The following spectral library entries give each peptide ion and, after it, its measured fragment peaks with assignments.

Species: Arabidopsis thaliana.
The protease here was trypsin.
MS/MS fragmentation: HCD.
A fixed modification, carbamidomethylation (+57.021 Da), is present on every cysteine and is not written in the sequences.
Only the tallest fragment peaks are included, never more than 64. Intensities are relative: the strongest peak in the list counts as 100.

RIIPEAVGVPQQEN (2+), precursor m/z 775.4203
(130.086,4)
(133.060,11) "y1"
(136.075,18)
(147.112,5)
(157.096,3)
(172.071,3)
(175.118,5)
(178.217,81)
(178.237,55)
(187.106,3)
(198.122,3)
(201.123,12)
(213.086,3)
(217.081,3)
(226.118,19)
(227.067,4)
(229.118,7)
(240.098,6)
(243.144,3)
(244.092,4) "y2-H2O"
(258.109,8)
(258.145,4)
(260.108,4)
(268.165,4)
(332.194,3)
(337.152,4)
(345.215,3)
(354.177,17) "PQQ internal"
(355.281,7) "a3"
(372.150,9) "y3-H2O"
(373.138,3) "y3-NH3"
(383.275,9) "b3"
(385.134,4)
(390.162,8) "y3"
(442.268,5)
(446.234,3)
(466.194,5)
(483.217,15) "PQQE internal"
(484.215,3)
(488.319,5)
(511.322,6)
(553.307,3)
(575.326,5)
(580.234,5)
(598.246,14) "y5-NH3"
(601.395,3)
(609.370,6) "b5"
(615.273,27) "y5"
(672.443,4)
(680.405,6) "b6"
(751.482,9) "a7"
(779.476,8) "b7"
(819.503,8)
(836.498,21) "b8"
(887.910,3)
(890.555,3)
(907.572,100) "a9"
(935.566,59) "b9"
(1132.676,9) "a11"
(1141.578,4)
(1144.557,4)
(1160.676,7) "b11"
(1161.666,8)
(1260.746,5)
Conf.: almost certain

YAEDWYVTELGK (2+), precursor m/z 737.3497
(129.102,8) "y1-H2O"
(129.112,2)
(130.086,3) "y1-NH3"
(136.064,2)
(136.075,31) "immonium Y"
(144.080,1)
(147.113,5) "y1"
(157.097,5)
(159.092,6) "immonium W"
(178.223,100)
(178.242,6)
(199.071,2)
(201.086,2) "AE internal"
(201.121,3)
(204.135,7) "y2"
(204.397,2)
(207.112,22) "a2"
(215.139,2)
(225.160,2)
(235.108,12) "b2"
(257.158,2)
(258.144,2)
(302.110,3)
(317.218,8) "y3"
(329.186,2)
(339.826,2)
(350.152,2) "WY internal"
(374.165,2)
(431.157,3) "EDW internal"
(442.785,2)
(446.260,3) "y4"
(461.236,4)
(465.175,3) "DWY internal"
(493.234,2)
(518.170,2)
(547.310,9) "y5"
(646.375,6) "y6"
(809.441,10) "y7"
(810.458,3)
(819.655,3)
(882.648,2)
(995.532,3)
(1110.538,2) "y9"
(1239.596,3) "y10"
(1482.781,2)
Conf.: almost certain

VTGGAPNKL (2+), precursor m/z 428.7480
(102.055,8)
(110.071,10)
(120.080,16)
(128.107,42)
(129.102,68)
(129.112,5)
(130.086,13)
(131.081,10)
(134.956,9)
(136.076,18)
(138.091,8)
(147.113,27)
(150.951,15)
(154.007,7)
(155.118,10)
(159.076,10)
(167.082,8)
(172.018,8)
(173.128,61) "a2"
(175.119,6)
(178.226,100)
(178.946,94)
(179.947,7)
(183.149,10)
(184.108,8)
(185.092,6)
(189.992,8)
(194.962,10)
(195.076,6)
(196.957,53)
(201.124,20) "b2"
(211.144,8)
(212.103,49)
(212.972,9)
(216.027,72)
(216.098,18)
(226.119,8)
(230.151,14) "a3"
(243.145,13)
(260.017,11)
(260.197,27) "y2"
(261.124,6)
(274.157,5)
(287.136,11)
(294.148,10)
(294.183,5)
(301.189,7)
(306.023,50)
(322.184,6)
(323.172,38)
(340.199,55)
(358.210,11)
(374.239,10) "y3"
(384.225,6)
(388.221,16)
(452.221,9)
(453.285,8) "y4-H2O"
(454.269,27) "y4-NH3"
(471.295,59) "y4"
(517.264,6)
(532.347,5)
(656.378,28) "y7"
(742.369,8)
(757.423,12) "y8"
Conf.: almost certain